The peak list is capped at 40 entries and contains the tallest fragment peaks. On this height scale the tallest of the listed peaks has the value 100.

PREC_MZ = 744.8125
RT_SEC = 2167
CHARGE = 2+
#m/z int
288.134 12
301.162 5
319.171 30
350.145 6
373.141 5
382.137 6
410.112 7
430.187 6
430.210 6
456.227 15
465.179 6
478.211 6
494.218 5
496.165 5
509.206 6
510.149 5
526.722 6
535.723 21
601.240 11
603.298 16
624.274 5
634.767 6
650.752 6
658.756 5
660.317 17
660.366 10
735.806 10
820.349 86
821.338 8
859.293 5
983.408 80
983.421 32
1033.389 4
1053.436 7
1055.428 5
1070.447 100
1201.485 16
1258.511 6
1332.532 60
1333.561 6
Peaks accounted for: 319.171 (y_3) | 456.227 (y_4) | 603.298 (y_5) | 660.317 (y_6) | 820.349 (y_7) | 983.421 (y_8) | 1070.447 (y_9) | 535.723 (y_9²⁺) | 1201.485 (y_10) | 601.240 (y_10²⁺) | 1332.532 (y_11) | 288.134 (b_3) | 1033.389 (b_9) | 301.162 (y_3-H2O) | 1053.436 (y_9-NH3) | 526.722 (y_9-H2O²⁺) | 735.806 (precursor-H2O²⁺)
Peptide call: GVMMSYC(cam)GFHSGR
Assignment confidence: near certain
Mods: carbamidomethylation on C7
Matched intensity: 68%
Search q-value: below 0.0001
Precursor neutral mass: 1487.610 Da

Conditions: Digestion: trypsin. Spectra were acquired on timsTOF Pro.